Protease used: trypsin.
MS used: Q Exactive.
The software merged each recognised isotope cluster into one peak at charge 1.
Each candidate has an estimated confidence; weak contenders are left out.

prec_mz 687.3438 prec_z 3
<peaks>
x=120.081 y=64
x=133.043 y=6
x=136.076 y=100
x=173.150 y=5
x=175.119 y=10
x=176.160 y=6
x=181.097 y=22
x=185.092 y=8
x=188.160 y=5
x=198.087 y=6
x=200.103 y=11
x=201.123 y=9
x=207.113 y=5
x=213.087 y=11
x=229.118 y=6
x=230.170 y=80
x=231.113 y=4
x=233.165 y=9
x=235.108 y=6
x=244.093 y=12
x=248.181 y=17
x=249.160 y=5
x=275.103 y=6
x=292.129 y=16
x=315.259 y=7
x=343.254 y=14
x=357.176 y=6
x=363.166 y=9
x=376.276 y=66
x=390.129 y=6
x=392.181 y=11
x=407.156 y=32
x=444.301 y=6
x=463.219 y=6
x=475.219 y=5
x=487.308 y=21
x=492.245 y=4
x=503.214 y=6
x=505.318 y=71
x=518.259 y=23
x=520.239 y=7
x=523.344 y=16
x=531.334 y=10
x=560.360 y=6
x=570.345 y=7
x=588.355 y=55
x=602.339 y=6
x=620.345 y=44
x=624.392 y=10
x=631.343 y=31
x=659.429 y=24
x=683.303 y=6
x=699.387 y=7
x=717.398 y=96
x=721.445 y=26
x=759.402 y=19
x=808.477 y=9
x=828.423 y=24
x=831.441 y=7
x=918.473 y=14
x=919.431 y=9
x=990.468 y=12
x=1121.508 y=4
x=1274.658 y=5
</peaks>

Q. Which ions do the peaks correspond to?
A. {"136.076": "imm. Y", "717.398": "y(4)+", "230.170": "intact tag", "505.318": "y(2)+", "376.276": "y(1)+", "120.081": "imm. F", "620.345": "y(3)+", "407.156": "b(3)+", "487.308": "y(2)-H2O+", "292.129": "b(2)+", "918.473": "y(6)+", "244.093": "internal QD", "200.103": "internal AQ", "392.181": "internal DLY", "213.087": "internal PD", "363.166": "internal YAQ", "201.123": "internal IS", "185.092": "internal PD-CO", "699.387": "y(4)-H2O+", "831.441": "y(5)+", "520.239": "b(4)+", "235.108": "internal YA", "229.118": "internal DL", "463.219": "internal DLYA", "390.129": "b(3)-NH3+", "602.339": "y(3)-H2O+", "503.214": "b(4)-NH3+", "357.176": "internal QDL", "683.303": "b(5)+", "275.103": "b(2)-NH3+", "207.113": "internal YA-CO", "492.245": "a(4)+"}

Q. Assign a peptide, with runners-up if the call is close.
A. YQDLYAQFISNPDEK[+229.1629] [0.99]

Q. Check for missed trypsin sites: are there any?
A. Missed sites: 0.

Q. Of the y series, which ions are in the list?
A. y1, y2, y3, y4, y5 and y6.